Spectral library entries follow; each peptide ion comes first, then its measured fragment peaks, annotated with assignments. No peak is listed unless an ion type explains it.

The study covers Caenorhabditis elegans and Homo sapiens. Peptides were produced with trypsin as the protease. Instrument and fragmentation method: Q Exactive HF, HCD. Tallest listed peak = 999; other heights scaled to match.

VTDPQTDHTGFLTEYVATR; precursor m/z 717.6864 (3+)
1394.701; 185 y12
1257.650; 295 y11
1156.601; 416 y10
975.974; 168 y17^2
952.523; 163 y8
918.452; 999 y16^2
909.943; 275 y16-NH3^2
909.445; 222 y16-H2O^2
861.408; 131 y15-NH3^2
839.426; 471 y7
796.889; 111 y14-H2O^2
738.382; 263 y6
697.853; 116 y12^2
688.850; 116 y12-H2O^2
609.339; 439 y5
446.272; 168 y4
354.139; 115 internal TDH
347.205; 275 y3
298.140; 169 b3-H2O
226.120; 206 internal PQ
215.139; 145 internal LT
213.087; 105 internal DP
201.124; 538 b2
197.128; 99 internal LT-H2O
187.145; 113 internal LT-CO
183.113; 250 b2-H2O
175.119; 363 y1
173.129; 507 a2
171.113; 112 internal VA
Assignment confidence: confident, 99%